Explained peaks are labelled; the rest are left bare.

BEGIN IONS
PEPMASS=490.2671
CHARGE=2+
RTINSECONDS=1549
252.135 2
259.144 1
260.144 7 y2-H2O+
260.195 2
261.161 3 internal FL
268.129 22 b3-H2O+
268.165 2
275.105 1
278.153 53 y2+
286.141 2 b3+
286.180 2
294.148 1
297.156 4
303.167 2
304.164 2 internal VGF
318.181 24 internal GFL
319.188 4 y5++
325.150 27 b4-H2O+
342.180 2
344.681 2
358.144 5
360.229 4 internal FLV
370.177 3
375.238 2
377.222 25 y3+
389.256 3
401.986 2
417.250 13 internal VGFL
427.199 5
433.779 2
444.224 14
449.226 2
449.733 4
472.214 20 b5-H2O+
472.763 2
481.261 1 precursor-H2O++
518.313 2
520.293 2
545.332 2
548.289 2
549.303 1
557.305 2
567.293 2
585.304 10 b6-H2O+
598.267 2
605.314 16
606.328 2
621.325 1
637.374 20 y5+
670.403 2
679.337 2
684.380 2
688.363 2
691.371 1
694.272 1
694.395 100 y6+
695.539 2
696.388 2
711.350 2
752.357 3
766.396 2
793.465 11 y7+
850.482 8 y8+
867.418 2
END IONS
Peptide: EGVGFLVMK (confidence 99%)
Mods: none; Molecular formula: C45H74N10O12S; Monoisotopic mass: 978.5208 Da; Explained intensity: 75%; Cleavages seen: 6 of 8; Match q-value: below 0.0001; Protein match: Uncharacterized protein (MXAN_2098, Q1DAJ7); Taxon: Myxococcus xanthus; Observed mass: 978.520 Da; Order not fixed by the main ion series: F5-L6, M8-K9

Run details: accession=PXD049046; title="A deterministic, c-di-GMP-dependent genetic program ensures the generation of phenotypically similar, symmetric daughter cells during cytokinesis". Species: Myxococcus xanthus. Experimental condition: material: cells; treatment: biotin 100 µM and cephalexin 35 µg/ml; time: 4 h; medium: 1% CTT liquid medium; extract: streptavidin enrichment of biotinylated proteins, on-bead tryptic digest. enzyme=trypsin. The mass spectrometer used was Orbitrap Exploris 480, with HCD as the fragmentation method.